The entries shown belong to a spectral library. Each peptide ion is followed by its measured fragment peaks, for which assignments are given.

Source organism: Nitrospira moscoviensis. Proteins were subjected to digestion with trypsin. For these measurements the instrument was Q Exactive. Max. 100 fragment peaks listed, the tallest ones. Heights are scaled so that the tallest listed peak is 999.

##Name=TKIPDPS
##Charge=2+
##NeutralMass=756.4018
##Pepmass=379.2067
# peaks
(55.0550, 12); (56.0501, 28); (57.0344, 13); (57.0706, 55); (59.0497, 20);
(60.0451, 17) S immonium; (69.0705, 14); (70.0656, 999) P immonium; (71.0861, 47); (71.9792, 58);
(71.9831, 60); (71.9883, 13); (72.0812, 204); (72.5354, 19); (74.0604, 123) a1;
(79.8487, 12); (84.0445, 141); (84.0811, 159) K-NH3 immonium; (85.1017, 27); (86.0967, 366) L/I immonium;
(88.0395, 23) y1-H2O; (96.9396, 27); (101.0710, 20); (101.1075, 13) K immonium; (102.0551, 103);
(112.0867, 33); (115.0868, 17); (116.0705, 50); (117.5862, 11); (120.0803, 170);
(120.0882, 12); (123.0805, 11); (127.0869, 12); (129.0656, 31); (129.1018, 562);
(129.9780, 29); (130.0496, 17); (130.0858, 27); (141.1024, 16); (143.1172, 16);
(147.1124, 45); (157.0969, 52); (157.1327, 84); (158.0925, 16); (159.0762, 23);
(161.9498, 32); (167.0813, 14); (171.1124, 31); (171.9882, 17); (175.1182, 78);
(185.0910, 72) y2-H2O; (185.1279, 30); (186.1228, 16); (187.0705, 17); (189.0145, 20);
(191.1172, 17); (195.1133, 17); (197.1275, 12); (197.1641, 23); (203.1016, 507) y2;
(204.1331, 56); (211.1432, 22) internal IP; (212.1377, 53) b2-H2O; (213.0858, 93) internal PD; (218.1489, 14);
(224.1740, 15); (228.1334, 32); (230.1488, 240) b2; (231.0973, 17); (241.1544, 13);
(251.0461, 95); (260.1955, 24); (270.1804, 50); (271.0012, 17); (271.9848, 17);
(278.1566, 20) b5^2+; (282.1437, 16); (283.0895, 15); (284.1227, 12); (299.1707, 27);
(299.2064, 14); (300.1164, 17) y3-H2O; (301.0215, 14); (303.2014, 21); (318.1260, 20) y3;
(325.2211, 81) b3-H2O; (326.1704, 62) internal IPD; (335.1469, 24); (343.2319, 235) b3; (348.6446, 17);
(374.2383, 43); (397.1708, 21) y4-H2O; (415.1851, 27) y4; (454.2657, 19) internal KIPD; (459.2305, 14);
(470.3928, 14); (485.2704, 17); (528.2610, 18) y5; (555.3102, 30) b5; (575.2962, 14)
Confidence: 0.85

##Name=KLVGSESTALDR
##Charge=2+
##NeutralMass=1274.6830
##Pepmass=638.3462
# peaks
(101.1073, 94) a1; (102.0914, 16); (107.3917, 13); (108.4978, 12); (112.0865, 21) R-NH3 immonium;
(115.1684, 14); (129.1017, 999) internal VG-CO; (136.0751, 39); (141.1012, 19); (149.3990, 15);
(153.5768, 16); (155.0795, 12); (156.5555, 17); (157.0968, 19) internal VG; (158.0915, 25) y1-NH3;
(169.0963, 38); (171.1133, 14); (175.1180, 302) y1; (183.1113, 13); (183.1486, 95);
(185.1640, 45); (197.1638, 144); (204.5587, 12); (209.0397, 17); (214.1903, 44) a2;
(224.1738, 82) b2-H2O; (225.1581, 70) b2-NH3; (242.1851, 108) b2; (249.1237, 11); (273.1177, 25) y2-NH3;
(288.2014, 138); (306.2141, 19); (313.2570, 52) a3; (323.2415, 83) b3-H2O; (341.2534, 86) b3;
(398.2736, 16) b4; (403.2267, 28) y3; (474.2679, 20) y4; (575.3083, 33) y5; (629.3320, 29) precursor-H2O^2+;
(662.3438, 116) y6; (682.3504, 17); (711.3611, 16); (791.3815, 62) y7; (818.9713, 15);
(836.0869, 18); (878.4181, 110) y8; (917.4264, 34) y9-H2O; (935.4358, 442) y9; (1016.4728, 24);
(1034.5048, 567) y10; (1147.3665, 17); (1147.5879, 222) y11; (1149.5660, 15); (1163.1802, 17)
Confidence: 0.99

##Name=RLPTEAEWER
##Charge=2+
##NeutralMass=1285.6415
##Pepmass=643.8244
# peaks
(102.0550, 154) E immonium; (110.0709, 231); (112.0867, 338) R-NH3 immonium; (115.0860, 132); (116.0703, 50);
(127.0860, 48); (129.1018, 434); (130.0649, 163); (130.0860, 93); (136.0751, 199);
(140.0817, 90); (141.0656, 65); (141.1017, 66); (143.1177, 104); (147.1122, 133);
(155.1176, 57); (157.1077, 301) y1-H2O; (157.1326, 265); (158.0915, 167) y1-NH3; (159.0775, 59);
(159.0907, 505) W immonium; (169.0968, 57); (171.1127, 106); (175.1040, 70); (175.1183, 999) y1;
(178.0526, 231); (183.1138, 59); (183.1490, 111); (185.1278, 328); (186.0868, 226);
(186.1223, 379); (200.1384, 362); (204.1340, 115); (209.1032, 142); (210.0241, 68);
(214.1175, 285); (218.1498, 62); (225.1695, 493); (226.1182, 66); (228.1343, 101);
(240.1335, 55); (242.1965, 186) a2; (244.1646, 66); (253.1649, 148) b2-NH3; (254.1483, 57);
(270.1908, 213) b2; (287.1341, 95) y2-NH3; (299.1701, 389) b5^2+; (313.1866, 103); (316.1284, 62);
(325.1486, 50); (355.2075, 141); (384.2593, 73); (426.2448, 125); (473.2098, 81) y3-NH3;
(473.3197, 53); (490.2395, 258) y3; (500.2243, 82) y8-H2O^2+; (509.2315, 122) y8^2+; (528.2194, 84);
(541.2723, 58); (569.3394, 56) a5; (597.3369, 177) b5; (599.2546, 57); (611.2519, 54);
(621.8132, 116); (634.8192, 81) precursor-H2O^2+; (635.3122, 557) precursor-NH3^2+; (656.3687, 70); (657.2640, 70);
(668.3712, 94) b6; (690.3215, 206) y5; (716.3667, 51); (717.3842, 84); (728.2938, 76);
(730.3993, 52); (745.3542, 237); (769.4155, 141) a7; (780.3820, 64) b7-NH3; (784.4681, 55);
(788.4219, 128); (793.4128, 56); (797.4124, 533) b7; (819.3637, 56) y6; (846.4014, 54);
(856.3864, 116); (874.3953, 258); (955.4763, 57); (974.4967, 160); (983.4893, 162) b8;
(987.4836, 50); (988.5109, 51); (1017.4587, 420) y8; (1073.5688, 96); (1084.5337, 147) a9;
(1102.5406, 48); (1112.5291, 191) b9; (1130.5356, 237) y9; (1191.6399, 59); (1227.5869, 101)
Confidence: 0.99

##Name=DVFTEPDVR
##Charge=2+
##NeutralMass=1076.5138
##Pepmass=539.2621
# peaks
(75.8588, 17); (76.6973, 20); (84.0446, 47) E-H2O immonium; (84.0810, 56); (86.0967, 216);
(88.0396, 30) a1; (91.0576, 59); (92.9035, 23); (92.9092, 23); (101.0713, 42);
(102.0550, 59) E immonium; (112.0868, 25) R-NH3 immonium; (115.0867, 21); (115.8212, 18); (117.5825, 18);
(120.0804, 708) F immonium; (127.0864, 45); (129.1020, 86); (136.0754, 71); (142.0856, 59);
(147.1119, 45); (149.0441, 45); (150.3095, 18); (153.5788, 34); (167.0547, 199);
(168.0555, 53); (169.0518, 57); (169.0960, 49); (171.1490, 36); (173.1275, 201);
(175.1179, 239) y1; (176.1064, 92); (187.1069, 999) a2; (199.1434, 27); (201.1226, 50);
(203.1019, 22); (213.0861, 36) internal PD; (215.1016, 245) b2; (221.1275, 446) internal FT-CO; (221.3790, 20);
(223.0626, 59); (224.0628, 34); (231.1127, 131) internal FT-H2O; (233.1327, 25); (239.0932, 38);
(241.0921, 21); (244.1647, 25); (249.1224, 232) internal FT; (257.1597, 49) y2-NH3; (274.1860, 870) y2;
(299.0598, 266); (301.0258, 40); (301.0578, 375); (344.9763, 27); (345.2252, 21);
(346.9721, 51); (348.1901, 40) internal VFT; (360.0272, 25); (361.0258, 41); (389.2142, 24) y3;
(417.0332, 76); (469.2387, 46) y4-NH3; (486.2646, 304) y4; (504.2724, 33); (597.2890, 34);
(615.3066, 136) y5; (616.4026, 20); (633.3127, 71); (676.4297, 38); (716.3541, 222) y6;
(726.3348, 43); (732.3848, 134); (802.2029, 22); (831.4512, 169); (845.3980, 25);
(863.4194, 204) y7; (875.4048, 33); (891.6714, 24)
Confidence: 0.99

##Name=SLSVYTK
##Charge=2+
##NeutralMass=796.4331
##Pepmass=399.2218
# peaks
(56.0501, 26); (60.0450, 88) a1; (69.0704, 15); (70.0656, 619); (72.0812, 282) V immonium;
(72.5000, 13); (72.5046, 19); (74.0605, 20) T immonium; (83.0608, 15); (84.0446, 28);
(84.0810, 359) K-NH3 immonium; (86.0966, 916) L/I immonium; (87.0555, 104); (98.0601, 12); (101.0710, 17);
(101.1073, 25) K immonium; (104.0529, 37); (110.0711, 13); (112.0869, 13); (114.0912, 23);
(120.0805, 18); (124.0866, 21); (126.0546, 18); (128.1062, 37); (129.1017, 280) y1-H2O;
(130.0858, 106) y1-NH3; (136.0750, 178) Y immonium; (141.1013, 28); (147.1122, 205) y1; (155.1174, 14);
(157.0966, 15); (157.1328, 223); (158.0919, 13); (159.1120, 67) internal SV-CO; (167.1171, 13);
(169.0966, 25) internal SV-H2O; (169.1333, 19); (173.1277, 999) a2; (175.0149, 16); (175.1183, 90);
(180.1126, 18); (181.0963, 41); (185.1278, 94); (185.1635, 14); (187.1069, 69) internal SV;
(195.1124, 17); (196.1432, 17); (197.1275, 34); (199.1075, 14); (199.1795, 19);
(199.5873, 25); (201.1225, 117) b2; (208.1071, 48); (209.0914, 33); (212.1385, 19);
(218.1492, 37); (225.1585, 38); (227.1016, 17); (230.1487, 45) y2-H2O; (235.1438, 13);
(237.1222, 20) internal YT-CO; (242.1478, 14); (248.1592, 176) y2; (249.5847, 57); (258.1623, 52);
(265.1171, 47) internal YT; (270.1438, 21) b3-H2O; (274.1852, 26); (294.1786, 34); (298.1383, 14);
(298.1751, 22); (305.1478, 12); (306.6877, 235); (319.1956, 52); (346.6710, 22);
(350.1703, 39) internal SVY; (351.2036, 11); (369.2129, 26) b4-H2O; (386.2118, 12); (387.2686, 17);
(390.7381, 99); (393.2113, 27) y3-H2O; (395.2272, 24); (411.2222, 127) y3; (418.2612, 17);
(438.2653, 12); (444.2414, 15); (448.2536, 14); (451.2163, 16) internal SVYT; (455.3299, 12);
(466.2633, 25); (474.3017, 69); (484.2716, 24); (510.2917, 20) y4; (515.3166, 176);
(573.3658, 45); (579.3066, 12) y5-H2O; (594.3594, 12); (597.3215, 114) y5; (612.3682, 111)
Confidence: 0.99